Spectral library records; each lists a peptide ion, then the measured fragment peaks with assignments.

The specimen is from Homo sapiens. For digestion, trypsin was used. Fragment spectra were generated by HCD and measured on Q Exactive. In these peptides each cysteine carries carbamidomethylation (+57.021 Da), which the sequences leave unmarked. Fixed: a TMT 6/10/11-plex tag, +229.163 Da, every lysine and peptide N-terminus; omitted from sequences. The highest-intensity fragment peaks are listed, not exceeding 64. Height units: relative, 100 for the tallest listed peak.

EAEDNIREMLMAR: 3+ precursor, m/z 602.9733
120.081 : 19
136.076 : 10
157.133 : 3
158.092 : 13 "y1-NH3"
159.091 : 3
175.090 : 3
175.119 : 39 "y1"
188.160 : 3
193.097 : 3
200.140 : 3
221.103 : 8
229.130 : 7 "y2-NH3"
230.170 : 49 "tag ion"
246.155 : 3 "y2"
248.181 : 100
249.098 : 8
253.094 : 3
287.191 : 12
331.218 : 7 "a1"
359.213 : 10 "b1"
365.239 : 7
372.281 : 9
376.276 : 24
377.196 : 10 "y3"
400.276 : 16
430.249 : 13 "b2"
430.801 : 3
444.799 : 6
445.223 : 4 "y7-NH3^2"
475.345 : 15
490.282 : 10 "y4"
501.344 : 3
513.360 : 3
529.280 : 3 "b7^2"
537.360 : 3
558.787 : 3 "y9-NH3^2"
559.292 : 18 "b3"
567.300 : 33 "y9^2"
570.381 : 7
593.798 : 10 "b8^2"
621.320 : 10 "y5"
622.334 : 3
622.413 : 12
624.813 : 8 "y10^2"
645.319 : 10
659.319 : 13 "b9^2"
674.320 : 30 "b4"
701.863 : 15
715.862 : 14 "b10^2"
724.853 : 12 "y12^2"
746.408 : 4
747.407 : 4
750.365 : 21 "y6"
767.384 : 6
781.381 : 7 "b11^2"
788.362 : 24 "b5"
802.899 : 3
817.393 : 3
825.395 : 11
826.893 : 12
889.439 : 12 "y7-NH3"
901.445 : 7 "b6"
977.489 : 3
1013.513 : 3
P(correct): 99%

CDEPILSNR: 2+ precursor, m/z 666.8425
158.092 : 15 "y1-NH3"
167.055 : 9
173.149 : 12
175.119 : 54 "y1"
183.149 : 11 "int. PI-CO"
186.153 : 5
188.160 : 5
201.123 : 4 "int. LS"
202.082 : 4 "int. SN"
211.144 : 11 "int. PI"
230.170 : 82 "tag ion"
248.180 : 11
255.108 : 9
272.135 : 26 "y2-NH3"
285.010 : 4
289.162 : 5 "y2"
317.201 : 8
324.227 : 5 "int. PIL"
342.140 : 13
355.068 : 4
359.028 : 45
359.167 : 18 "y3-NH3"
362.205 : 21 "a1"
376.194 : 12 "y3"
376.276 : 27
390.200 : 23 "b1"
433.242 : 5
433.297 : 5
444.265 : 4
448.243 : 5
472.251 : 10
489.276 : 10 "y4"
505.228 : 80 "b2"
513.335 : 4
530.350 : 25
544.364 : 12
606.276 : 25 "a3"
634.271 : 100 "b3"
658.329 : 12 "precursor-NH3^2"
682.389 : 11 "y6-NH3"
699.414 : 73 "y6"
731.322 : 29 "b4"
744.370 : 11
810.445 : 14 "y7-H2O"
811.434 : 5 "y7-NH3"
816.413 : 26 "a5"
828.457 : 69 "y7"
843.411 : 4
844.408 : 67 "b5"
866.365 : 4
929.500 : 5 "a6"
943.487 : 21 "y8"
957.492 : 20 "b6"
971.462 : 4
972.463 : 9
1044.522 : 10 "b7"
1103.509 : 17
1158.538 : 4
1160.534 : 11
1174.548 : 17
1175.548 : 45
1177.560 : 30
1178.558 : 63
1178.684 : 4
P(correct): 99%

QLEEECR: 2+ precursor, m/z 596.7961
133.043 : 18 "imm(C(cam))"
143.118 : 4
158.092 : 25 "y1-NH3"
167.055 : 14
175.119 : 58 "y1"
176.159 : 5
185.164 : 13
186.153 : 6
188.159 : 7
195.076 : 15
203.059 : 5
213.087 : 7
230.170 : 100 "tag ion"
231.097 : 4
233.128 : 5
239.095 : 5
243.134 : 5 "int. LE"
244.140 : 5
247.196 : 6
248.180 : 42
272.070 : 5
285.009 : 11
287.007 : 7
288.118 : 4 "y4-H2O^2"
288.202 : 4
299.062 : 5
318.122 : 30 "y2-NH3"
330.233 : 14 "a1"
335.149 : 78 "y2"
345.195 : 4
357.067 : 5
358.229 : 47 "b1"
376.276 : 25
443.318 : 4 "a2"
461.238 : 5
464.191 : 19 "y3"
471.313 : 33 "b2"
479.202 : 4
505.317 : 6
551.289 : 4
554.274 : 5
572.361 : 10 "a3"
593.232 : 21 "y4"
600.355 : 48 "b3"
619.359 : 12
690.396 : 7
701.403 : 12 "a4"
709.289 : 11
722.278 : 5 "y5"
729.397 : 47 "b4"
791.444 : 21
828.232 : 4
830.442 : 23 "a5"
835.358 : 29 "y6"
858.440 : 37 "b5"
865.384 : 15
944.436 : 4
945.408 : 5
980.412 : 7
1018.439 : 7
1020.439 : 15
1034.464 : 14
1035.452 : 38
1038.465 : 58
P(correct): 99%

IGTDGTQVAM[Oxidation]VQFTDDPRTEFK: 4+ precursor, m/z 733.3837
183.113 : 2
226.155 : 2
230.170 : 9 "tag ion"
237.135 : 2
254.161 : 3 "int. PR"
315.259 : 2 "a1"
343.254 : 2 "b1"
376.275 : 5 "y1"
378.708 : 4
436.222 : 2
442.737 : 3
446.758 : 2 "y5-NH3^2"
484.251 : 2 "int. PRTE"
494.791 : 3 "y6-H2O^2"
495.286 : 4 "y6-NH3^2"
503.297 : 3
503.798 : 100 "y6^2"
523.344 : 5 "y2"
586.828 : 2
613.851 : 13
616.350 : 7 "b4"
636.362 : 10
649.331 : 2
652.388 : 2 "y3"
657.450 : 2
673.372 : 4 "b5"
677.880 : 2
691.876 : 7
716.288 : 2
742.884 : 2 "y10^2"
746.419 : 1 "a6"
753.434 : 6 "y4"
756.408 : 2 "b6-H2O"
774.422 : 3 "b6"
848.459 : 2
849.462 : 2
851.476 : 3
852.470 : 8
874.481 : 2 "a7"
902.477 : 12 "b7"
922.454 : 2
930.960 : 3
1001.543 : 4 "b8"
1006.590 : 3 "y6"
1072.583 : 5 "b9"
1089.614 : 3
2861.694 : 2
P(correct): 90%

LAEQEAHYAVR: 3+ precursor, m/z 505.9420
136.075 : 8 "imm(Y)"
142.097 : 4
143.118 : 2 "int. AV-CO"
158.092 : 11 "y1-NH3"
171.112 : 2 "int. AV"
175.119 : 42 "y1"
181.108 : 6 "int. AH-CO"
192.077 : 5
201.087 : 2 "int. AE"
207.113 : 5 "int. YA-CO"
209.103 : 15 "int. AH"
229.167 : 4
230.170 : 30 "tag ion"
235.107 : 13 "int. YA"
240.098 : 4 "int. EQ-H2O"
241.082 : 7
248.180 : 6
257.161 : 14 "y2-NH3"
258.108 : 7 "int. EQ"
272.171 : 4
273.134 : 14 "int. HY-CO"
274.187 : 6 "y2"
301.129 : 18 "int. HY"
310.188 : 2
315.259 : 12 "a1"
323.177 : 25 "y5^2"
328.197 : 5 "y3-NH3"
338.147 : 2 "int. EAH"
343.254 : 35 "b1"
345.224 : 36 "y3"
354.155 : 7
358.696 : 2 "y6^2"
372.166 : 8 "int. AHY"
376.275 : 2
386.297 : 8 "a2"
414.291 : 56 "b2"
443.204 : 2 "int. AHYA"
471.235 : 2 "int. HYAV"
478.737 : 2 "y8-NH3^2"
490.771 : 5
491.263 : 7 "y4-NH3"
500.273 : 2
508.287 : 100 "y4"
515.303 : 3
515.339 : 15 "a3"
543.334 : 81 "b3"
560.360 : 30
628.319 : 7 "y5-NH3"
643.396 : 15 "a4"
645.346 : 45 "y5"
671.392 : 53 "b4"
679.915 : 12
680.415 : 16
716.383 : 26 "y6"
772.441 : 19 "a5"
783.407 : 5 "b5-NH3"
800.435 : 51 "b5"
843.476 : 9 "a6"
845.425 : 12 "y7"
871.471 : 23 "b6"
956.458 : 4 "y8-NH3"
973.479 : 2 "y8"
1173.561 : 2 "y10"
1201.703 : 4
P(correct): 99%